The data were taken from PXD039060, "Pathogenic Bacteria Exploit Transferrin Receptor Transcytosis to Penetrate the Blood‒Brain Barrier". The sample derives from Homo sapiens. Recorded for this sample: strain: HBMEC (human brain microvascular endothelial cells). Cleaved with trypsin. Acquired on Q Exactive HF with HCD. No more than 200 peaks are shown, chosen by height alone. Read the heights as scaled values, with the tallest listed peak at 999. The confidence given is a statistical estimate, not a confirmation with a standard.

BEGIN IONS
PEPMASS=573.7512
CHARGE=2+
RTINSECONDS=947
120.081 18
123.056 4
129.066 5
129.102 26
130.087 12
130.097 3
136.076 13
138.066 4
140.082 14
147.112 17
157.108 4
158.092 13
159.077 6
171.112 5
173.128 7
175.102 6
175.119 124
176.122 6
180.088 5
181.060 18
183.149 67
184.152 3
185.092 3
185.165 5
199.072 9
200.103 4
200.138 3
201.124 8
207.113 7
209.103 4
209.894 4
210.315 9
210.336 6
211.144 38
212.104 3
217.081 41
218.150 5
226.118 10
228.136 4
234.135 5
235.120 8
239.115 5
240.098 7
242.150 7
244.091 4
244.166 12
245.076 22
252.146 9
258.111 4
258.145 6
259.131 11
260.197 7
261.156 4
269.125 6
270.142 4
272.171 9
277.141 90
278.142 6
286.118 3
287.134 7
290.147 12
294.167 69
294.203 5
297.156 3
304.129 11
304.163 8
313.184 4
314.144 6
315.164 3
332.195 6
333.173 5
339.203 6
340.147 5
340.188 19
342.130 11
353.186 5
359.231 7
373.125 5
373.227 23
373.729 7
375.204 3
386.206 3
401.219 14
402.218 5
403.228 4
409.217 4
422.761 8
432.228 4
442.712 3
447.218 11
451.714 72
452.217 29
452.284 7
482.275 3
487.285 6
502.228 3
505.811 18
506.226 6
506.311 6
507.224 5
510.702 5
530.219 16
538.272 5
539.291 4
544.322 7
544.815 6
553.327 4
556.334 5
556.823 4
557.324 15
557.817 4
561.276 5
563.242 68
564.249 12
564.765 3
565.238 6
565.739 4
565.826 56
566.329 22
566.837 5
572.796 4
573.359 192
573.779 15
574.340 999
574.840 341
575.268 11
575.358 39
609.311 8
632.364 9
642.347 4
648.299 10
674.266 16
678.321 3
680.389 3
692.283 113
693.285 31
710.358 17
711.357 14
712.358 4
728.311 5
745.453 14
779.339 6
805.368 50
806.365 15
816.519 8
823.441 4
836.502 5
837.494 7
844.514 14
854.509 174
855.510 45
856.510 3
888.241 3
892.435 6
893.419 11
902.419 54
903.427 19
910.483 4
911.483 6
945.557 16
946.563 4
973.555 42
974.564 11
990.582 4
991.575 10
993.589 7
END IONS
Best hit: DEPLEGSEDR
Est. probability: 99%
Elemental formula: C45H71N13O22 | Bonds covered: 8 of 9 | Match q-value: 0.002 | Species: Homo sapiens | Cleavage: one end was not made by the enzyme
Peaks accounted for:
ion	m/z
y1	175.119
y6	692.283
y8²⁺	451.714
y5	563.242
y8	902.419
y7	805.368
a2	217.081
y6 13C	693.285
y8²⁺ 13C	452.217
b2	245.076
int(EPL)	340.188
y8 13C	903.427
y7 13C	806.365
y1-NH3	158.092
y2	290.147
y5 13C	564.249
b3	342.130
y4	506.226
p-NH3²⁺	565.238
y1 13C	176.122
b7	728.311
y1-H2O	157.108
p-NH3²⁺ 13C	565.739
y8-H2O²⁺	442.712